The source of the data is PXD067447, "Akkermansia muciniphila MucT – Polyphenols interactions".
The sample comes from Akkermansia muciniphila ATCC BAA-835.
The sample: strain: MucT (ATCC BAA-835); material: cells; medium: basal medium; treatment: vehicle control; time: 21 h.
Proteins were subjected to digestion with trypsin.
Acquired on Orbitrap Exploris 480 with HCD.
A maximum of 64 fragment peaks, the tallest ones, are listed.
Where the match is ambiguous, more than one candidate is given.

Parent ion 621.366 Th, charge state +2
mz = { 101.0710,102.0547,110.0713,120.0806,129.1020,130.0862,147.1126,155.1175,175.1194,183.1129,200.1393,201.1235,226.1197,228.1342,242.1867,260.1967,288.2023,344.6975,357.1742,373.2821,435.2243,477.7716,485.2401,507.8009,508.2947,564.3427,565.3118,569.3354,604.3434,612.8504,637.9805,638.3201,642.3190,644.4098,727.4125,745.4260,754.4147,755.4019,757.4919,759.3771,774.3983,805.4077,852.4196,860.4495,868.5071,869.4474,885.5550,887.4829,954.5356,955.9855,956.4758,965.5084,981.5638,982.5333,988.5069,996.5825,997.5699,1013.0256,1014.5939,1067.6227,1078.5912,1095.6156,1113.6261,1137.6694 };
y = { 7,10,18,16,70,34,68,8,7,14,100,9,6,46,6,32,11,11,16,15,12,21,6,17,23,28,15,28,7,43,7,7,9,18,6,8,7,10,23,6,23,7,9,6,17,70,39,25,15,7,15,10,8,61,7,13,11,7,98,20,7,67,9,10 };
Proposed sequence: NLEQIRDILK
Estimated confidence: 99%
Close rivals: -
PTMs: none; Formula: C54H96N16O17; Calculated monoisotopic mass: 1240.7139 Da; Matched intensity: 72%; Bond coverage: 9 of 9; Protein match: DNA polymerase III subunit alpha (Amuc_0374, B2UNA1); Location: 1121-1130; Species: Akkermansia muciniphila; Precursor neutral mass: 1240.717 Da
Peak annotations: 200.1393 -> a2, 1014.5939 -> y8, 869.4474 -> b7, 129.1020 -> y1-H2O, 147.1126 -> y1, 1095.6156 -> b9, 982.5333 -> b8, 228.1342 -> b2, 612.8504 -> p-NH3^2, 885.5550 -> y7, 130.0862 -> y1-NH3, 260.1967 -> y2, 564.3427 -> y9^2, 757.4919 -> y6, 1067.6227 -> a9, 644.4098 -> y5, 507.8009 -> y8^2, 357.1742 -> b3, 373.2821 -> y3, 954.5356 -> a8, 996.5825 -> y8-H2O, 435.2243 -> b7^2, 997.5699 -> y8-NH3, 102.0547 -> imm E, 965.5084 -> b8-NH3, 852.4196 -> b7-NH3, 754.4147 -> b6, 1078.5912 -> b9-NH3, 101.0710 -> imm Q, 242.1867 -> y2-H2O, 485.2401 -> b4